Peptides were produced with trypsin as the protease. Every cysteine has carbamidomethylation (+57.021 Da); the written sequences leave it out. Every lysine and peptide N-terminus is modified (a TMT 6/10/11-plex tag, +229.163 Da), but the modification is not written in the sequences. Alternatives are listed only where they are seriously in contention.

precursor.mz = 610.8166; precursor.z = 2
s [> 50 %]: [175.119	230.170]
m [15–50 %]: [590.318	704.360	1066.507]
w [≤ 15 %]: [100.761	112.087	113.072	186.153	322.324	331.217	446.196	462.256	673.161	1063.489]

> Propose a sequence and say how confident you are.
TMQNLNDR (high, 99%)

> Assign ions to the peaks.
175.119 (y1) | 331.217 (b1) | 462.256 (b2) | 590.318 (b3) | 704.360 (b4) | 112.087 (imm R-NH3) | 230.170 (whole tag)

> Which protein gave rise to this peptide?
Keratin, type I cytoskeletal 23 (KRT23, Q9C075), residues 75 to 82; the same sequence is also encoded elsewhere (other genes: 13).

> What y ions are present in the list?
y1.

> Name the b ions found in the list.
b1, b2, b3 and b4.